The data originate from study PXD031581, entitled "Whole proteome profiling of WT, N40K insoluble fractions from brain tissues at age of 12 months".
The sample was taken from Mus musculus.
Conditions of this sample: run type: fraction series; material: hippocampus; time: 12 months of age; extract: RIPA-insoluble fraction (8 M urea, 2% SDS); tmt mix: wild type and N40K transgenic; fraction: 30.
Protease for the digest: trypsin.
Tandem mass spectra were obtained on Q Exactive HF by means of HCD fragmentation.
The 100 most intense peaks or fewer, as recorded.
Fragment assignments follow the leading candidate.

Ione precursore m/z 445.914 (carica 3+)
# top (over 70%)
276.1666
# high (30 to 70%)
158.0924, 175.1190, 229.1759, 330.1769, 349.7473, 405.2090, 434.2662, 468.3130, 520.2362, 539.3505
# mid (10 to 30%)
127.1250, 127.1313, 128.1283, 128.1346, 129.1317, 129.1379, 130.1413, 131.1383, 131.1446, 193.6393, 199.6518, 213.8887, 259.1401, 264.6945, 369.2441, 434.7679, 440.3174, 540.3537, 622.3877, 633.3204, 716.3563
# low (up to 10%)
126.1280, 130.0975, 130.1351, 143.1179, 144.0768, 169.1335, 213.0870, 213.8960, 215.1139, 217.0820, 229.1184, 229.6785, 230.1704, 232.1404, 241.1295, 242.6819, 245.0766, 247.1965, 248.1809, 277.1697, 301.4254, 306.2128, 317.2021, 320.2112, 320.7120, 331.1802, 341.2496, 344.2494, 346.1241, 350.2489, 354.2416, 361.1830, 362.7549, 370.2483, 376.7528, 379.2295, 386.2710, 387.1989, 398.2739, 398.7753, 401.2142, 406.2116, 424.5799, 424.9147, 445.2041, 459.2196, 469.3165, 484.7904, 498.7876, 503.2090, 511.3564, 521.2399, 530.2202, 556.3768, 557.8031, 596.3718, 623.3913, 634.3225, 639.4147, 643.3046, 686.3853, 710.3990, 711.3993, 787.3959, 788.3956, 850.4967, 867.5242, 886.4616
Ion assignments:
- 175.1190: y1+ +R
- 276.1666: y2+ +T
- 405.2090: y3+ +E
- 520.2362: y4+ +D
- 633.3204: y5+ +I
- 386.2710: b1+ +[+229.1629]-R
- 193.6393: b1++
- 556.3768: b3+ +VA
- 158.0924: y1-NH3+
- 259.1401: y2-NH3+
- 387.1989: y3-H2O+
- 503.2090: y4-NH3+
- 716.3563: y6-CH4SO+
- 787.3959: y7-CH4SO+
- 886.4616: y8-CH4SO+
- 468.3130: b2-NH3+
- 539.3505: b3-NH3+
- 639.4147: b4-CH4SO+
- 686.3853: b4-NH3+
- 867.5242: b6-CH4SO+
- 424.5799: parent-CH4SO+++
- 217.0820: internal DE-CO
- 229.1184: internal ID
- 245.0766: internal DE
- 346.1241: internal DET
- 230.1704: whole tag
- 126.1280: reporter ion
- 127.1250: reporter ion
- 127.1313: reporter ion
- 128.1283: reporter ion
- 128.1346: reporter ion
- 129.1317: reporter ion
- 129.1379: reporter ion
- 130.1351: reporter ion
- 130.1413: reporter ion
- 131.1383: reporter ion
- 131.1446: reporter ion
- 277.1697: y2+ isotope
- 406.2116: y3+ isotope
- 424.9147: parent-CH4SO+++ isotope
- 469.3165: b2-NH3+ isotope
- 521.2399: y4+ isotope
- 540.3537: b3-NH3+ isotope
- 634.3225: y5+ isotope
- 788.3956: y7-CH4SO+ isotope
Matches:
1) [+229.1629]-RVAM[+15.9949]IDETR: near certain, 99%
Modifications: a TMT 6/10/11-plex tag on the N-terminus and oxidation on M4; Molecular formula: C52[13C]4H99N16[15N]O18S; Source protein: MICOS complex subunit Mic60 (Immt, Q8CAQ8); Residues: 643-651; Taxon: Mus musculus